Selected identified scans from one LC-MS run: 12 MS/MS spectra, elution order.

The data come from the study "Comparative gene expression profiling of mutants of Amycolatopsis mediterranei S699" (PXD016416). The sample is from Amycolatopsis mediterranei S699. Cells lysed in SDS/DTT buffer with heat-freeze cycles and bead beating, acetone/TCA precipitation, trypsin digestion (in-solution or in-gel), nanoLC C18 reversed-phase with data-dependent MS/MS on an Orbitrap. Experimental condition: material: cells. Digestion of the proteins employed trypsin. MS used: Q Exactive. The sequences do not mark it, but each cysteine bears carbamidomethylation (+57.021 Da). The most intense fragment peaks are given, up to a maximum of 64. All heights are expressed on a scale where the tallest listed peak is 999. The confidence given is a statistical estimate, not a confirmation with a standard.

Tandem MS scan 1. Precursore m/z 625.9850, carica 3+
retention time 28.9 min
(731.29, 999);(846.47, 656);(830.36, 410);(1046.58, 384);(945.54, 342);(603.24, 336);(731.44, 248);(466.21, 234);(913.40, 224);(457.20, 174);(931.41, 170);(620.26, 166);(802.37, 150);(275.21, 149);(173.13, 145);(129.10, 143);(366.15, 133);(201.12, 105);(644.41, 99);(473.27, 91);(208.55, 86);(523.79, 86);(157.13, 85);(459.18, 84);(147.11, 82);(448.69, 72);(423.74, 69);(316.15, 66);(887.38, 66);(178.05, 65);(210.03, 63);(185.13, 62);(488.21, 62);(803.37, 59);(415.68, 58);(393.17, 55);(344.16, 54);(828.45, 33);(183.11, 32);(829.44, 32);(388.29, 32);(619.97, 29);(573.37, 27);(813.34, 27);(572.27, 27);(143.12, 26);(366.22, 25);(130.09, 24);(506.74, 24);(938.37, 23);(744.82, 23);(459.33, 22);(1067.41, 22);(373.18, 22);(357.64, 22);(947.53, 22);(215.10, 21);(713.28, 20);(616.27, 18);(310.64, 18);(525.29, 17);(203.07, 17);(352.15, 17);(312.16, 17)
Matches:
1. DRTDDQVTVDSANAIKK [0.99]
Modifications: none
Precursor mass error: -0.1 ppm
Share of listed intensity explained: 85%
Bond coverage: 14 of 16
Labelled peaks:
m/z 731.29: b6
m/z 846.47: y8
m/z 830.36: b7
m/z 1046.58: y10
m/z 945.54: y9
m/z 603.24: b5
m/z 731.44: y7
m/z 466.21: b8++
m/z 913.40: b8-H2O
m/z 457.20: b8-H2O++
m/z 931.41: b8
m/z 275.21: y2
m/z 173.13: VT-CO internal
m/z 129.10: y1-H2O
m/z 366.15: b6++
m/z 201.12: VT internal
m/z 644.41: y6
m/z 473.27: y9++
m/z 523.79: y10++
m/z 157.13: AI-CO internal
m/z 147.11: y1
m/z 423.74: y8++
m/z 316.15: TVD internal
m/z 185.13: AI internal
m/z 488.21: b4
m/z 415.68: b7++
m/z 344.16: SANA internal
m/z 828.45: y8-H2O
m/z 183.11: VT-H2O internal
m/z 829.44: y8-NH3
m/z 388.29: y3
m/z 619.97: p-H2O+++
m/z 573.37: y5
m/z 813.34: b7-NH3
m/z 366.22: y7++
m/z 130.09: y1-NH3
m/z 506.74: b9-H2O++
m/z 459.33: y4
m/z 373.18: b3
m/z 357.64: b6-NH3++
m/z 215.10: VD internal
m/z 713.28: b6-H2O
m/z 203.07: DS internal

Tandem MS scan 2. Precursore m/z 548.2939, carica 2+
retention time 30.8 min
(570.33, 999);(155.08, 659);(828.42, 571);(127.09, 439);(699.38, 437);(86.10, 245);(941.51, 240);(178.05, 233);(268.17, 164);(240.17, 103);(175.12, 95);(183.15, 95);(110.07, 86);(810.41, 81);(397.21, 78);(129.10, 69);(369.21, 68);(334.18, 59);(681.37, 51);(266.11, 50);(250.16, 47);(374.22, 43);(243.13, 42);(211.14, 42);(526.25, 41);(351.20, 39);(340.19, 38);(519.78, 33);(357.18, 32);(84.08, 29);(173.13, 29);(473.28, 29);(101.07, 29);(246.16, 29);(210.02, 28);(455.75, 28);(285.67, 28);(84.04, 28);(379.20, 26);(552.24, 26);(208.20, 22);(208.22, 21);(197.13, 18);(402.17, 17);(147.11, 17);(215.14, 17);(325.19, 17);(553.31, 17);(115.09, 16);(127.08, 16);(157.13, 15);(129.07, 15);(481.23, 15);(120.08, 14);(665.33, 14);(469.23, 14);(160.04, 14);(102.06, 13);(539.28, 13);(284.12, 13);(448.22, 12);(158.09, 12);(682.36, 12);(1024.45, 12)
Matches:
1. GPLEEPVQAR [0.99]
Modifications: none
Precursor mass error: +1.1 ppm
Share of listed intensity explained: 83%
Bond coverage: 9 of 9
Labelled peaks:
m/z 570.33: y5
m/z 155.08: b2
m/z 828.42: y7
m/z 127.09: a2
m/z 699.38: y6
m/z 86.10: imm. L/I
m/z 941.51: y8
m/z 268.17: b3
m/z 240.17: a3
m/z 175.12: y1
m/z 183.15: PL-CO internal
m/z 810.41: y7-H2O
m/z 397.21: b4
m/z 369.21: a4
m/z 250.16: b3-H2O
m/z 374.22: y3
m/z 243.13: LE internal
m/z 211.14: PL internal
m/z 526.25: b5
m/z 340.19: PLE internal
m/z 519.78: y9++
m/z 357.18: y3-NH3
m/z 473.28: y4
m/z 101.07: imm. Q
m/z 246.16: y2
m/z 285.67: y5++
m/z 84.04: imm. E-H2O
m/z 379.20: b4-H2O
m/z 197.13: PV internal
m/z 215.14: LE-CO internal
m/z 325.19: PVQ internal
m/z 553.31: y5-NH3
m/z 469.23: PLEE internal
m/z 102.06: imm. E
m/z 158.09: y1-NH3

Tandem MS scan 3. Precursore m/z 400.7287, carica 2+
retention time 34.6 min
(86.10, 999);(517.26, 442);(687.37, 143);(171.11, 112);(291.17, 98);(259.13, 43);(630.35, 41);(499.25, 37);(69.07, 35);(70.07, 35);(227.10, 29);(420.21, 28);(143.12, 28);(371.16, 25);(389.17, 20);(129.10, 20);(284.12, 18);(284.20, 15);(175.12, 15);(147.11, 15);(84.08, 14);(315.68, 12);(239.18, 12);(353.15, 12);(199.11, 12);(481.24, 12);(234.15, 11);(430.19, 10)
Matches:
1. IGLPEGSK [0.99]
Modifications: none
Precursor mass error: -1.4 ppm
Share of listed intensity explained: 95%
Bond coverage: 7 of 7
Labelled peaks:
m/z 86.10: imm. L/I
m/z 517.26: y5
m/z 687.37: y7
m/z 171.11: b2
m/z 291.17: y3
m/z 259.13: y5++
m/z 630.35: y6
m/z 499.25: y5-H2O
m/z 70.07: imm. P
m/z 227.10: PE internal
m/z 420.21: y4
m/z 143.12: a2
m/z 371.16: PEGS internal
m/z 129.10: y1-H2O
m/z 284.12: PEG internal
m/z 284.20: b3
m/z 147.11: y1
m/z 84.08: imm. K-NH3
m/z 315.68: y6++
m/z 199.11: PE-CO internal
m/z 234.15: y2

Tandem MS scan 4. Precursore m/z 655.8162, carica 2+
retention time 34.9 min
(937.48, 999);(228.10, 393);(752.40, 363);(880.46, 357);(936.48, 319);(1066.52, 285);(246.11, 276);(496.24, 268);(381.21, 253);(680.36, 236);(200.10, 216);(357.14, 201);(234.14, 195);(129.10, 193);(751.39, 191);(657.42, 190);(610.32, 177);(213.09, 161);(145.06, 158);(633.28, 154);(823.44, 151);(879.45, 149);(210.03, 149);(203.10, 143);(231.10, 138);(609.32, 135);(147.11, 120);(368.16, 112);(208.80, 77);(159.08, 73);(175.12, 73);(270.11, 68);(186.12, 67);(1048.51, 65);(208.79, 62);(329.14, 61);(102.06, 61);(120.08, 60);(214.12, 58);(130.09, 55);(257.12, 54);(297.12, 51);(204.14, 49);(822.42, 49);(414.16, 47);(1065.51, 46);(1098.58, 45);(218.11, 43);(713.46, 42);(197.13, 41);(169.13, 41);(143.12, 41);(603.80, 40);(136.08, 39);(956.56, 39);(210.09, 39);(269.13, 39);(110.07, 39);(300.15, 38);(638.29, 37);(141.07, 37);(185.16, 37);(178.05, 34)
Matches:
1. SGTEGGAAALDFSK [0.99]
Modifications: none
Precursor mass error: +2.2 ppm
Share of listed intensity explained: 46%
Bond coverage: 12 of 13
Labelled peaks:
m/z 228.10: b3-H2O
m/z 936.48: y10
m/z 246.11: b3
m/z 496.24: y4
m/z 381.21: y3
m/z 680.36: y6
m/z 200.10: GAA internal
m/z 357.14: b4-H2O
m/z 234.14: y2
m/z 129.10: y1-H2O
m/z 751.39: y7
m/z 145.06: b2
m/z 879.45: y9
m/z 609.32: y5
m/z 147.11: y1
m/z 1048.51: y11-NH3
m/z 102.06: imm. E
m/z 120.08: imm. F
m/z 214.12: AAA internal
m/z 130.09: y1-NH3
m/z 257.12: GGAA internal
m/z 822.42: y8
m/z 414.16: b5-H2O
m/z 1065.51: y11
m/z 218.11: a3
m/z 300.15: ALD internal

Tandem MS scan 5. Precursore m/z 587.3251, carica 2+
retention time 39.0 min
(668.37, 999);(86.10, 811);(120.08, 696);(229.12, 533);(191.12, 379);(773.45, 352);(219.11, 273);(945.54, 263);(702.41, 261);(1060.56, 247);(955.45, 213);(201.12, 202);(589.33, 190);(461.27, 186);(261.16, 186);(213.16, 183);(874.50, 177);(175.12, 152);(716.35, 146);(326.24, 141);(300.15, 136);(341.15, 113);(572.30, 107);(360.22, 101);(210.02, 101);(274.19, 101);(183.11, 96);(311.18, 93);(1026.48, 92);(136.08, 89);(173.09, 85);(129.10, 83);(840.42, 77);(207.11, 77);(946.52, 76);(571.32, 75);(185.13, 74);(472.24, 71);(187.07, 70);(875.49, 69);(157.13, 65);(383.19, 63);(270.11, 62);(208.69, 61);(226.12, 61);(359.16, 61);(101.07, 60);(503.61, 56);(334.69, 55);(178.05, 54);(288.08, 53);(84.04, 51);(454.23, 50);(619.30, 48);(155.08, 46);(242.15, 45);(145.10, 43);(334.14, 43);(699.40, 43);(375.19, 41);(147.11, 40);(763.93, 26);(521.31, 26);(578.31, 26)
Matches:
1. IDATAIQTVGGK [0.99]
Modifications: none
Precursor mass error: -3.8 ppm
Share of listed intensity explained: 50%
Bond coverage: 10 of 11
Labelled peaks:
m/z 86.10: imm. L/I
m/z 229.12: b2
m/z 773.45: y8
m/z 945.54: y10
m/z 702.41: y7
m/z 1060.56: y11
m/z 201.12: a2
m/z 589.33: y6
m/z 461.27: y5
m/z 261.16: y3
m/z 874.50: y9
m/z 300.15: b3
m/z 572.30: y6-NH3
m/z 360.22: y4
m/z 173.09: AT internal
m/z 129.10: y1-H2O
m/z 571.32: y6-H2O
m/z 185.13: AI internal
m/z 472.24: b5
m/z 187.07: DA internal
m/z 157.13: AI-CO internal
m/z 383.19: b4-H2O
m/z 359.16: DATA internal
m/z 101.07: imm. Q
m/z 84.04: imm. Q-NH3
m/z 454.23: b5-H2O
m/z 155.08: AT-H2O internal
m/z 242.15: IQ internal
m/z 145.10: AT-CO internal
m/z 147.11: y1

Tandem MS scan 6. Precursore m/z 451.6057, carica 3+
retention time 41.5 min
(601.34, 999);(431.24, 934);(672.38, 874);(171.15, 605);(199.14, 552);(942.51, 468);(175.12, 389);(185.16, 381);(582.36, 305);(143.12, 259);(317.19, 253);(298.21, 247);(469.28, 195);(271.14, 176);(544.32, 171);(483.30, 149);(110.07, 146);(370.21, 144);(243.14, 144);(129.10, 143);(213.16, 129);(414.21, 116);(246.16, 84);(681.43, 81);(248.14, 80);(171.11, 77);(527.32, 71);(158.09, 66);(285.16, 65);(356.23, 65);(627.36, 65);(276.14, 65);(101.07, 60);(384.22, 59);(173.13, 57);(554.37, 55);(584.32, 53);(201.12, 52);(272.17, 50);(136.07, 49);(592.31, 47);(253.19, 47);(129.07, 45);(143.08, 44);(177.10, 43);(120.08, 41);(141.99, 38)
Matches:
1. VVVIGGGVAGLNAAR [0.99]
Modifications: none
Precursor mass error: +1.2 ppm
Share of listed intensity explained: 83%
Bond coverage: 11 of 14
Labelled peaks:
m/z 601.34: y6
m/z 431.24: y4
m/z 672.38: y7
m/z 171.15: a2
m/z 199.14: b2
m/z 942.51: y11
m/z 175.12: y1
m/z 185.16: VI-CO internal
m/z 582.36: b7
m/z 143.12: IG-CO internal
m/z 317.19: y3
m/z 298.21: b3
m/z 271.14: GGGV internal
m/z 544.32: y5
m/z 370.21: LNAA internal
m/z 213.16: VI internal
m/z 414.21: y4-NH3
m/z 246.16: y2
m/z 681.43: b8
m/z 171.11: IG internal
m/z 158.09: y1-NH3
m/z 285.16: GLN internal
m/z 101.07: AG-CO internal
m/z 554.37: a7
m/z 584.32: y6-NH3
m/z 129.07: AG internal
m/z 143.08: AA internal

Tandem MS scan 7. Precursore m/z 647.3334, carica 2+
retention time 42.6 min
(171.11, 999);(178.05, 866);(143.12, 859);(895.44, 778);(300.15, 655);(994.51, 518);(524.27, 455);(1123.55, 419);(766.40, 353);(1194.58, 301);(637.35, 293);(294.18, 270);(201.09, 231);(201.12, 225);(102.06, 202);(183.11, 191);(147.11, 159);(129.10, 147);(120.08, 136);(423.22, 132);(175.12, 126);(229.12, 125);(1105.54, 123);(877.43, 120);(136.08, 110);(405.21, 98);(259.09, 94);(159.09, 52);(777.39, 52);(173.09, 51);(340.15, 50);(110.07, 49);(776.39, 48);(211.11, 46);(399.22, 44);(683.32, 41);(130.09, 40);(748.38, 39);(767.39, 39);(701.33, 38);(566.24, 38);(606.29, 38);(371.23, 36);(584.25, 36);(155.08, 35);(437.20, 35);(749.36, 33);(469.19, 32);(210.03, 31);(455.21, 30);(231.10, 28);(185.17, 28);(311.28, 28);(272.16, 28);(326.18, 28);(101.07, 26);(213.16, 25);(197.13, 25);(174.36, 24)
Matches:
1. VAEVEELTEFK [0.99]
Modifications: none
Precursor mass error: +1.7 ppm
Share of listed intensity explained: 79%
Bond coverage: 10 of 10
Labelled peaks:
m/z 171.11: b2
m/z 143.12: a2
m/z 895.44: y7
m/z 300.15: b3
m/z 994.51: y8
m/z 524.27: y4
m/z 1123.55: y9
m/z 766.40: y6
m/z 1194.58: y10
m/z 637.35: y5
m/z 294.18: y2
m/z 201.09: AE internal
m/z 201.12: EV-CO internal
m/z 102.06: imm. E
m/z 147.11: y1
m/z 129.10: y1-H2O
m/z 120.08: imm. F
m/z 423.22: y3
m/z 229.12: EV internal
m/z 1105.54: y9-H2O
m/z 877.43: y7-H2O
m/z 405.21: y3-H2O
m/z 259.09: EE internal
m/z 173.09: AE-CO internal
m/z 211.11: EV-H2O internal
m/z 399.22: b4
m/z 130.09: y1-NH3
m/z 748.38: y6-H2O
m/z 371.23: a4
m/z 231.10: TE internal
m/z 272.16: a3

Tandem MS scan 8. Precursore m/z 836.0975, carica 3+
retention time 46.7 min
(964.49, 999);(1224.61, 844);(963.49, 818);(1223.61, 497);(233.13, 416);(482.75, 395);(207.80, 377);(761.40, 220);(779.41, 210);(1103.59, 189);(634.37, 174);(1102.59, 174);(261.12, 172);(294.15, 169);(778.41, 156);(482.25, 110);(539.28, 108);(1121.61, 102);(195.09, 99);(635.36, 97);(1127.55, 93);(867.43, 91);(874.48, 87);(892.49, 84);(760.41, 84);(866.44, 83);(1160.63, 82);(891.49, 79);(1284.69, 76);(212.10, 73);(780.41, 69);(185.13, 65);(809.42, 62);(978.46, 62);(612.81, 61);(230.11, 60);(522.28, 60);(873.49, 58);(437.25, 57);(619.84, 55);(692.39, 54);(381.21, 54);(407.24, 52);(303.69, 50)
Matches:
1. GHVINIGSIAGTYPYPGGNVYGATK [0.90]
Modifications: none
Precursor mass error: +2.2 ppm
Share of listed intensity explained: 52%
Bond coverage: 11 of 24
Labelled peaks:
m/z 963.49: y10
m/z 1223.61: y12
m/z 233.13: YP-CO internal
m/z 761.40: b8-NH3
m/z 1103.59: b12-NH3
m/z 634.37: b6
m/z 1102.59: b12-H2O
m/z 261.12: YP internal
m/z 294.15: b3
m/z 778.41: b8
m/z 482.25: y10++
m/z 539.28: y5
m/z 195.09: b2
m/z 874.48: b9-NH3
m/z 892.49: b9 isotope
m/z 760.41: b8-H2O
m/z 866.44: y9
m/z 891.49: b9
m/z 212.10: PGG internal
m/z 185.13: IA internal
m/z 809.42: y8
m/z 230.11: AGT internal
m/z 873.49: b9-H2O
m/z 437.25: b9-H2O++
m/z 407.24: b4

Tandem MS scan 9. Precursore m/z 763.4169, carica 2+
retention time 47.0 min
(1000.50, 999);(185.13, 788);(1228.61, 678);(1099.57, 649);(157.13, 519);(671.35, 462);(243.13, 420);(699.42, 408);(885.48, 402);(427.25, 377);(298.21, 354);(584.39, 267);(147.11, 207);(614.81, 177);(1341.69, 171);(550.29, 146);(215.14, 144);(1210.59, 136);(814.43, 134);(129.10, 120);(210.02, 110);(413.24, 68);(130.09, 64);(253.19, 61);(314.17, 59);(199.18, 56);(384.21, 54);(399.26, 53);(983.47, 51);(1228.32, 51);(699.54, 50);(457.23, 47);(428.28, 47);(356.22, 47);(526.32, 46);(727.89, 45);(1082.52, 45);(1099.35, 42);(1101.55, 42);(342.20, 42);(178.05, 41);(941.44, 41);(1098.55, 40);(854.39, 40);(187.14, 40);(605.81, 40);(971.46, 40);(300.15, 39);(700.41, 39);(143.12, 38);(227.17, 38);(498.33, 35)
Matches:
1. ALIEVDADDRPALK [0.99]
Modifications: none
Precursor mass error: +2.9 ppm
Share of listed intensity explained: 90%
Bond coverage: 11 of 13
Labelled peaks:
m/z 1000.50: y9
m/z 185.13: b2
m/z 1228.61: y11
m/z 1099.57: y10
m/z 157.13: a2
m/z 671.35: y12++
m/z 243.13: IE internal
m/z 699.42: y6
m/z 885.48: y8
m/z 427.25: b4
m/z 298.21: b3
m/z 584.39: y5
m/z 147.11: y1
m/z 614.81: y11++
m/z 1341.69: y12
m/z 550.29: y10++
m/z 215.14: IE-CO internal
m/z 1210.59: y11-H2O
m/z 814.43: y7
m/z 129.10: y1-H2O
m/z 130.09: y1-NH3
m/z 199.18: LI-CO internal
m/z 399.26: a4
m/z 983.47: y9-NH3
m/z 457.23: IEVD internal
m/z 356.22: LIE internal
m/z 526.32: b5
m/z 727.89: y13++
m/z 342.20: IEV internal
m/z 1098.55: b10
m/z 605.81: y11-H2O++
m/z 227.17: LI internal
m/z 498.33: a5

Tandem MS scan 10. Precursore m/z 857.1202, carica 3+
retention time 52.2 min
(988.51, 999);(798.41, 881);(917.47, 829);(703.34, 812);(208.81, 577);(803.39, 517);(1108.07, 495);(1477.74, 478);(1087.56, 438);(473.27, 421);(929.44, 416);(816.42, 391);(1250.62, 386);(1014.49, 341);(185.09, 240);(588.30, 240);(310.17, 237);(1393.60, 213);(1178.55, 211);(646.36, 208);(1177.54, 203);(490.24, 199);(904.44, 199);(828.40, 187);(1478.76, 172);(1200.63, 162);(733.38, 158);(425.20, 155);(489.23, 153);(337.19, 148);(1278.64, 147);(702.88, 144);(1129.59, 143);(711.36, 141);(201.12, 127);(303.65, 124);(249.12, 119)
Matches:
1. LGPSPTGFVHVGGIYVATIDQDVAR [0.90]
Modifications: none
Precursor mass error: +2.0 ppm
Share of listed intensity explained: 53%
Bond coverage: 9 of 24
Labelled peaks:
m/z 988.51: y9
m/z 798.41: y7-H2O
m/z 917.47: y8
m/z 703.34: y6
m/z 1108.07: y21++
m/z 1477.74: y14
m/z 1087.56: y10
m/z 816.42: y7
m/z 1250.62: y11
m/z 185.09: PS internal
m/z 588.30: y5
m/z 337.19: b4-H2O

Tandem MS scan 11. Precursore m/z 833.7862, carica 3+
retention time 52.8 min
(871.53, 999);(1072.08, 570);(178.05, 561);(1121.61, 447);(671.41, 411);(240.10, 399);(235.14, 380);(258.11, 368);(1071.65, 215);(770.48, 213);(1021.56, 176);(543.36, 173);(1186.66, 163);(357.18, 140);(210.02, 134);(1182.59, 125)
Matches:
1. EQVTATDRGEILDSITVQALLAR [0.90]
Modifications: none
Precursor mass error: +1.1 ppm
Share of listed intensity explained: 78%
Bond coverage: 9 of 22
Labelled peaks:
m/z 871.53: y8
m/z 1072.08: y20++
m/z 1121.61: y21++
m/z 671.41: y6
m/z 240.10: b2-H2O
m/z 258.11: b2
m/z 1071.65: y10
m/z 770.48: y7
m/z 1021.56: y19++
m/z 543.36: y5
m/z 1186.66: y11
m/z 357.18: b3

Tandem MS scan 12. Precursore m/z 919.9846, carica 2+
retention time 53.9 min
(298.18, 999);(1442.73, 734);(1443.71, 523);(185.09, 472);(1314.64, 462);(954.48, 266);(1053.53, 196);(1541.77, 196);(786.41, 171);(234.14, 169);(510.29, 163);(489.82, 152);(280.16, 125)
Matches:
1. SPIVGANFVDLTDLYSK [0.99]
Modifications: none
Precursor mass error: +4.6 ppm
Share of listed intensity explained: 85%
Bond coverage: 8 of 16
Labelled peaks:
m/z 298.18: b3
m/z 1442.73: b14
m/z 185.09: b2
m/z 1314.64: y11
m/z 954.48: y8
m/z 1053.53: y9
m/z 1541.77: y14
m/z 786.41: b8
m/z 234.14: y2
m/z 510.29: y4
m/z 280.16: b3-H2O